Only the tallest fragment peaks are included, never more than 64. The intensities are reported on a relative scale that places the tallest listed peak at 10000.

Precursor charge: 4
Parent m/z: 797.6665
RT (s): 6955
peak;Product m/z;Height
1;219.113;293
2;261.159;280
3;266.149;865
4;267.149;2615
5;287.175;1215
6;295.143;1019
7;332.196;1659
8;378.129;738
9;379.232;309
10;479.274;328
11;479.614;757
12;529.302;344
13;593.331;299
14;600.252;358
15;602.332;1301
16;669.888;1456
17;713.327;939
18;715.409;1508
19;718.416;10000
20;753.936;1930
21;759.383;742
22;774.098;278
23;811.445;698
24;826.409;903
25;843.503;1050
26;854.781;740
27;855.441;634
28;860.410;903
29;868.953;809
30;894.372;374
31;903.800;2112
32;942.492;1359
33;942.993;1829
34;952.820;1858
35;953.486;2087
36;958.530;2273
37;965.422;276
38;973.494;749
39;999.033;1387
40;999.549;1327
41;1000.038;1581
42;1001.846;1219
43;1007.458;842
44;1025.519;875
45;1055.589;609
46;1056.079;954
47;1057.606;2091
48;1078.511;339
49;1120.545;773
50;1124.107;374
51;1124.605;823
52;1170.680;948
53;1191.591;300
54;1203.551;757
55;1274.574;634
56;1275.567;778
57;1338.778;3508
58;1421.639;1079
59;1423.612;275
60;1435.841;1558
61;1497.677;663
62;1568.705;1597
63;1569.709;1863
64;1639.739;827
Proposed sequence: IAFFFDEAHLLFDDAPPALVDKIEQVAR
Match probability: 99%
Theoretical neutral mass: 3186.6390 Da; Mass error: -0.7 ppm; Matched intensity: 68%; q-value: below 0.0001; Protein: Helicase HerA-like C-terminal domain-containing protein (Pden_1380, A1B1T7); Protein's organism: Paracoccus denitrificans; Precursor neutral mass: 3186.637 Da; Order not fixed by the main ion series: D6-A8, P17-A18, E24-R28
Ion assignments:
- 602.33: y5
- 715.41: y6
- 843.50: y7
- 958.53: y8
- 1057.61: y9
- 529.30: y9²⁺
- 1170.68: y10
- 1338.78: y12
- 669.89: y12²⁺
- 1435.84: y13
- 718.42: y13²⁺
- 753.94: y14²⁺
- 811.45: y15²⁺
- 868.95: y16²⁺
- 942.49: y17²⁺
- 999.03: y18²⁺
- 1055.59: y19²⁺
- 1124.11: y20²⁺
- 854.78: y23³⁺
- 903.80: y24³⁺
- 952.82: y25³⁺
- 1001.85: y26³⁺
- 1025.52: y27³⁺
- 332.20: b3
- 479.27: b4
- 1078.51: b9
- 1191.59: b10
- 219.11: int AF
- 261.16: int LF
- 266.15: int APP
- 267.15: int FF-CO
- 295.14: int FF
- 378.13: int FDD
- 379.23: int PPAL
- 593.33: int PPALVD
- 942.99: y17²⁺ iso1
- 1124.61: y20²⁺ iso1

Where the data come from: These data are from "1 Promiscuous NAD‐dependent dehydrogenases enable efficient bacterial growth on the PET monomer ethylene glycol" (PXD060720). Sampled organism(s): Paracoccus denitrificans SD1. Digestion enzyme: trypsin. Tandem mass spectra were obtained on Orbitrap Exploris 480 by means of HCD fragmentation.